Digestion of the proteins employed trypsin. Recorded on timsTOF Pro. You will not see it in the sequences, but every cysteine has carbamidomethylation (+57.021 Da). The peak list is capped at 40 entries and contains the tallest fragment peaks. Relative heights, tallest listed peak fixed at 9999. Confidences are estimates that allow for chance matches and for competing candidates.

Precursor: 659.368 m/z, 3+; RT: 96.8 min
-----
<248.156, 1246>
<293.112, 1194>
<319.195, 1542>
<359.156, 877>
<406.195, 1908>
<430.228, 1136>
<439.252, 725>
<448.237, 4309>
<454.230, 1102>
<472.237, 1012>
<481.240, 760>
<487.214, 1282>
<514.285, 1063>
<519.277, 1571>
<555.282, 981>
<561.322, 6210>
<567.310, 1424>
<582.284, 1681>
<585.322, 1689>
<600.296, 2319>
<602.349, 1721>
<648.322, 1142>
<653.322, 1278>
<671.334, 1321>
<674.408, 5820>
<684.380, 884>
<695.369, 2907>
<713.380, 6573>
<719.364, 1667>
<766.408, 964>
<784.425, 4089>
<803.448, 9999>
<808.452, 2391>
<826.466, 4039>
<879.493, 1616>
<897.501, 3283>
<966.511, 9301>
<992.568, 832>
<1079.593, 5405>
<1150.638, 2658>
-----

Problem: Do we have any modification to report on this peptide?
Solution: No reportable modification.

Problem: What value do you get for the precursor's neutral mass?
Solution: 1975.082 Da = 3 × (m/z − 1.00728).

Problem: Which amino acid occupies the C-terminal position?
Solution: Residue: lysine (K).

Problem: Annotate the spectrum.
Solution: 319.195: y3, 448.237: y4, 561.322: y5, 674.408: y6, 803.448: y7, 966.511: y8, 1079.593: y9, 1150.638: y10, 514.285: b5, 585.322: b6, 713.380: b7, 826.466: b8, 897.501: b9, 430.228: y4-H2O, 439.252: b4-H2O, 567.310: b6-H2O, 695.369: b7-H2O, 808.452: b8-H2O, 879.493: b9-H2O, 992.568: b10-H2O, 293.112: int YE, 359.156: int TEGA, 406.195: int LYE, 519.277: int LYEI

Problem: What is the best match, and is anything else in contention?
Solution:
  ILTEGAQLALYEILEATK	99%

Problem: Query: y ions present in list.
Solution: y3, y4, y5, y6, y7, y8, y9 and y10.

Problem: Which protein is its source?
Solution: Kininogen 1 (A0A8C1X0I0, Cyprinus carpio), residues 49 to 66; the same sequence is also encoded elsewhere (other genes: 1).

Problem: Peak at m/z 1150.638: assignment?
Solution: The signal at m/z 1150.638 is annotated y10: the last 10 residues (ALYEILEATK), charge 1+.